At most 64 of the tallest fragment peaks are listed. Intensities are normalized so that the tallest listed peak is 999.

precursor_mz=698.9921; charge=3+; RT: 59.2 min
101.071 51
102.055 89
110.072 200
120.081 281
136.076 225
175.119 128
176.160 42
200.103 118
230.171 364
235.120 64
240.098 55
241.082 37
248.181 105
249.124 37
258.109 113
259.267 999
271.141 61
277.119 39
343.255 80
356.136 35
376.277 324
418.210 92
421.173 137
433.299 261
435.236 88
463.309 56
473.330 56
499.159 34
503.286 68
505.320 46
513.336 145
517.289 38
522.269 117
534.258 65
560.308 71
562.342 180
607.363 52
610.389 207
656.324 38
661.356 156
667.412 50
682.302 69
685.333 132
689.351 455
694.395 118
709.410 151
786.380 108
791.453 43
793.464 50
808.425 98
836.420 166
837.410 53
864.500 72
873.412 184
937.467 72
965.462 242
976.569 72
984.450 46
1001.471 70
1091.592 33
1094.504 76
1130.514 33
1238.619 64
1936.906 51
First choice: [+229.1629]-LC[+57.0215]GEFEEQSTYSPYR (weak); alternatively [+229.1629]-IC[+57.0215]GEFEEQSTYSPYR (weak)
Leucine and isoleucine cannot be told apart here.
Measured neutral mass: 2093.954 Da
Assigned peaks (top candidate): imm. Q at 101.071; imm. E at 102.055; imm. F at 120.081; imm. Y at 136.076; y1 at 175.119; tag ion at 230.171; b1 at 343.255; y3-NH3 at 418.210; y3 at 435.236; b2 at 503.286; y4 at 522.269; b3 at 560.308; a4 at 661.356; y5 at 685.333; b4 at 689.351; y6 at 786.380; a5 at 808.425; b5 at 836.420; y7 at 873.412; a6 at 937.467; b6 at 965.462; y8-NH3 at 984.450; y8 at 1001.471; b7 at 1094.504; y9 at 1130.514

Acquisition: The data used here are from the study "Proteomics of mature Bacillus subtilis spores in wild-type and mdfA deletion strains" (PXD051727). This one is from Bacillus subtilis PY79. Sample conditions: strain: PY79; material: mature spores; extract: high pH reversed-phase peptide fraction; fraction: 2. Protease for the digest: trypsin. Data were collected on Orbitrap Fusion.